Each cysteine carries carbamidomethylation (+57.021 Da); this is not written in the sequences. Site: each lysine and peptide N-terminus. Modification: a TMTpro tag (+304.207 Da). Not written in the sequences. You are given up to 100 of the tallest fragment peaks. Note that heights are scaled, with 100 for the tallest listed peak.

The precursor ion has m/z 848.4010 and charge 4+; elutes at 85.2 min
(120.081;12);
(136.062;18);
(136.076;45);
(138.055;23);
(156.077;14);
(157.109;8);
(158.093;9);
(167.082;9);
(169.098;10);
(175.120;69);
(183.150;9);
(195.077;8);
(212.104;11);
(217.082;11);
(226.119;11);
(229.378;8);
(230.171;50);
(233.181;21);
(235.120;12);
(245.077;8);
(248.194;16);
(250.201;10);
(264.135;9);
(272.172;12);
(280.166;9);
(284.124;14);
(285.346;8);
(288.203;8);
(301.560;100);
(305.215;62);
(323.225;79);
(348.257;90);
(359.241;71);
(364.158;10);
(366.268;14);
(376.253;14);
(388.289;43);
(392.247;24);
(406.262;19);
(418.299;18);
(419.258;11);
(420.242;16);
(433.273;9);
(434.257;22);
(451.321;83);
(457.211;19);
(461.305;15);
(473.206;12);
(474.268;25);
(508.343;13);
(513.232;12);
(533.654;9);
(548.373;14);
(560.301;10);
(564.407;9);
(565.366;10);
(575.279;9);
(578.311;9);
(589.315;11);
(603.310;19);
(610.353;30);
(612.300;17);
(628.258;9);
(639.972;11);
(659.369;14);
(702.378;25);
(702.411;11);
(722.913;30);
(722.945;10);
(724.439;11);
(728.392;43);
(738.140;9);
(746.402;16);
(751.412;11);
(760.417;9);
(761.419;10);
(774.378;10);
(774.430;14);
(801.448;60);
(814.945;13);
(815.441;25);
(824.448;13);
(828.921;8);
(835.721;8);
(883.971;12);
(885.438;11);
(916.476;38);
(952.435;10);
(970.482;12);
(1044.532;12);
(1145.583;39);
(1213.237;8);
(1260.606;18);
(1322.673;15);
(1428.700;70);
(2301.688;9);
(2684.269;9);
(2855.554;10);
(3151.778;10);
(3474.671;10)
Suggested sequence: EGS(+79.97)VS(+79.97)PKEDGAHPADTQDVVEDALR
P(correct): 90%
Also possible: EGSVS(+79.97)PKEDGAHPADT(+79.97)QDVVEDALR (5%)
Same sequence; the site is what is uncertain.
Molecular formula: C124[13C]14H224N34[15N]4O56P2; Mass error: +2.2 ppm; Explained intensity: 32%; Measured neutral mass: 3389.575 Da; Stretches of unproven order: G2-H12, P13-A14
Peak assignments for the leading candidate: 175.120 y1, 288.203 y2, 359.241 y3, 474.268 y4, 603.310 y5, 702.378 y6, 801.448 y7, 916.476 y8, 1044.532 y9, 1145.583 y10, 1260.606 y11, 1428.700 y13, 434.257 b1, 157.109 y1-H2O, 158.093 y1-NH3, 774.378 y14-H2O²⁺, 560.301 b3-H3PO4, 659.369 b4-H3PO4, 406.262 a1, 284.124 int(PAD), 513.232 int(PADTQ), 628.258 int(PADTQD), 774.430 int(PKED), 305.215 cleaved tag

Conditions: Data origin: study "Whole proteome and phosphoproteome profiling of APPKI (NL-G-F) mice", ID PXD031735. Origin (species): Mus musculus. The sample: material: brain. Digestion enzyme: trypsin. The spectra come from Q Exactive HF, and fragmentation was by HCD.